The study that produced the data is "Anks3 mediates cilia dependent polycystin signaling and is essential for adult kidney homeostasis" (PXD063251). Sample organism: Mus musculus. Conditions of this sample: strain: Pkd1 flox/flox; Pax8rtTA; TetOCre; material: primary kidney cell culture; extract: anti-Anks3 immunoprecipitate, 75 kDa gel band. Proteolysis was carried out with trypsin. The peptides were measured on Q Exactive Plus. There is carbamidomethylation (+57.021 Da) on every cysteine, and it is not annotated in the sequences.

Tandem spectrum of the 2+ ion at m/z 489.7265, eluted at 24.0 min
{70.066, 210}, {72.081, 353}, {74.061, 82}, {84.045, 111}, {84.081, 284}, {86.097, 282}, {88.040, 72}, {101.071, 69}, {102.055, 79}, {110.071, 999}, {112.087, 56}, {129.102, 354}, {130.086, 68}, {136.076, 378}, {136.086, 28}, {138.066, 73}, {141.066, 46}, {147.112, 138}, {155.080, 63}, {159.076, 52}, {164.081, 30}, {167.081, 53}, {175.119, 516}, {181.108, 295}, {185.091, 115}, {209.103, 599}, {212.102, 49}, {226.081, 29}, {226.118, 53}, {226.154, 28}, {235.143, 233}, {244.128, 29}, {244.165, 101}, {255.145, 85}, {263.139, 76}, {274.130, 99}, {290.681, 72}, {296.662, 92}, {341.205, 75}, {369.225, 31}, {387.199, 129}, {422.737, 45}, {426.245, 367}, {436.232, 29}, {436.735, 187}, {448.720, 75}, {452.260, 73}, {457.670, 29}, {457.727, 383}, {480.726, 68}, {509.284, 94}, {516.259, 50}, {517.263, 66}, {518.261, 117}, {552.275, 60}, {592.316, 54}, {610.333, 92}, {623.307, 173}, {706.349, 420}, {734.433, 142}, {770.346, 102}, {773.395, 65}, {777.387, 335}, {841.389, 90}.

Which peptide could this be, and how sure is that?
HAM[Oxidation]AVYDR
Est. probability: 0.99

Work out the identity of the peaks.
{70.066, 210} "n/a", {72.081, 353} "imm V", {74.061, 82} "n/a", {84.045, 111} "n/a", {84.081, 284} "n/a", {86.097, 282} "n/a", {88.040, 72} "imm D", {101.071, 69} "n/a", {102.055, 79} "n/a", {110.071, 999} "imm H", {112.087, 56} "imm R-NH3", {129.102, 354} "n/a", {130.086, 68} "n/a", {136.076, 378} "imm Y", {136.086, 28} "n/a", {138.066, 73} "n/a", {141.066, 46} "n/a", {147.112, 138} "n/a", {155.080, 63} "n/a", {159.076, 52} "n/a", {164.081, 30} "n/a", {167.081, 53} "n/a", {175.119, 516} "y1", {181.108, 295} "a2", {185.091, 115} "n/a", {209.103, 599} "b2", {212.102, 49} "n/a", {226.081, 29} "n/a", {226.118, 53} "n/a", {226.154, 28} "n/a", {235.143, 233} "n/a", {244.128, 29} "n/a", {244.165, 101} "n/a", {255.145, 85} "n/a", {263.139, 76} "n/a", {274.130, 99} "n/a", {290.681, 72} "n/a", {296.662, 92} "n/a", {341.205, 75} "n/a", {369.225, 31} "n/a", {387.199, 129} "n/a", {422.737, 45} "n/a", {426.245, 367} "n/a", {436.232, 29} "n/a", {436.735, 187} "n/a", {448.720, 75} "n/a", {452.260, 73} "n/a", {457.670, 29} "n/a", {457.727, 383} "prec-CH4SO^2", {480.726, 68} "prec-H2O^2", {509.284, 94} "n/a", {516.259, 50} "n/a", {517.263, 66} "n/a", {518.261, 117} "n/a", {552.275, 60} "y4", {592.316, 54} "n/a", {610.333, 92} "n/a", {623.307, 173} "y5", {706.349, 420} "y6-CH4SO", {734.433, 142} "n/a", {770.346, 102} "y6", {773.395, 65} "n/a", {777.387, 335} "y7-CH4SO", {841.389, 90} "y7".

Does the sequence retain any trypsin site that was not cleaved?
None were missed.

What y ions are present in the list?
y1, y4, y5, y6 and y7.

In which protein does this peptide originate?
Pre-mRNA-splicing factor SYF1 (Xab2, Q9DCD2), residues 611 to 618.